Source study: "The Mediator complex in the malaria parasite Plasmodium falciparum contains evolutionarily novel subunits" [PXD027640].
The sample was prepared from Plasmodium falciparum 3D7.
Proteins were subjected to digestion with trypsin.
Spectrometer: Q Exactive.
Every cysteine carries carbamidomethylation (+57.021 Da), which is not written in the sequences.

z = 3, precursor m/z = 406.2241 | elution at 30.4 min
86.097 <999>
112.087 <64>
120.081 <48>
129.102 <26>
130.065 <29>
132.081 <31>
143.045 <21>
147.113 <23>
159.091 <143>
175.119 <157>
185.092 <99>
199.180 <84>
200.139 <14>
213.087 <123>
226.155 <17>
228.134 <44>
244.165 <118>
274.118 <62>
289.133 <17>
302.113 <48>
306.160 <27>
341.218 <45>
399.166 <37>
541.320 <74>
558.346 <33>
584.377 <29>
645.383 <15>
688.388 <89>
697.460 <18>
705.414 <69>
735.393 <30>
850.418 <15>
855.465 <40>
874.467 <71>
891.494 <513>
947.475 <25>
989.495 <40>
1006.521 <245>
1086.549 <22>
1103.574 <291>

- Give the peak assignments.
  m/z 86.097: immonium L/I
m/z 891.494: y6
m/z 1103.574: y8
m/z 1006.521: y7
m/z 175.119: y1
m/z 159.091: immonium W
m/z 213.087: PD internal
m/z 185.092: PD-28 internal
m/z 688.388: y5-17
m/z 541.320: y4-17
m/z 874.467: y6-17
m/z 705.414: y5
m/z 112.087: immonium R-17
m/z 274.118: DW-28 internal
m/z 120.081: immonium F
m/z 302.113: DW internal
m/z 228.134: LN internal
m/z 989.495: y7-17
m/z 399.166: PDW internal
m/z 558.346: y4
m/z 1086.549: y8-17
m/z 200.139: LN-28 internal

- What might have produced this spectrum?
  1. IPDWFLNRR (confidence 0.99)

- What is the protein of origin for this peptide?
  40S ribosomal protein S18, putative (PF3D7_1126200, Q8IIA2), residues 81 to 89.

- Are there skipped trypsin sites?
  1 found, after R8.

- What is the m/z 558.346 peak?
  For m/z 558.346, the assignment is y4: the last 4 residues (LNRR), charge 1+.

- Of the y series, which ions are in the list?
  y1, y4, y5, y6, y7 and y8.